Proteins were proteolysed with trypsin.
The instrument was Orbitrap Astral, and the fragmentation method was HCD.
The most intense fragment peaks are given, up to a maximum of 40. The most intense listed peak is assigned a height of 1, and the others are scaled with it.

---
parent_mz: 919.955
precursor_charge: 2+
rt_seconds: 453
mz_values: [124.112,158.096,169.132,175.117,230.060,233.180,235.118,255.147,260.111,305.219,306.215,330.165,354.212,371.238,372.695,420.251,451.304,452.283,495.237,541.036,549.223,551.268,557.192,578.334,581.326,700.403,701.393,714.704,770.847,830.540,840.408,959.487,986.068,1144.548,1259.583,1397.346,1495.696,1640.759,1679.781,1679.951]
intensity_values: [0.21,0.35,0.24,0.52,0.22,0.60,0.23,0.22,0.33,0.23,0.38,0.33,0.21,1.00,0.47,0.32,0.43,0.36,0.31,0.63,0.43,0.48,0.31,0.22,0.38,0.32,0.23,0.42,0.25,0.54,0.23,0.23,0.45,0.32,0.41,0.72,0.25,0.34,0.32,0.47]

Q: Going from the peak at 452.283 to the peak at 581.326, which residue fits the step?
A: The gap amounts to 129.043; the matching residue is glutamate (E) at residue mass 129.043.

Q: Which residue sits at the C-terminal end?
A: R = arginine.

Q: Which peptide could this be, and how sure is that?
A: [TMTpro]-FENAEEDLTDPVR, almost certain

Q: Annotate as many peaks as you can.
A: 175.117 y1; 371.238 y3; 700.403 y6; 1144.548 y10; 452.283 b1; 581.326 b2; 354.212 y3-NH3; 330.165 internal-DLT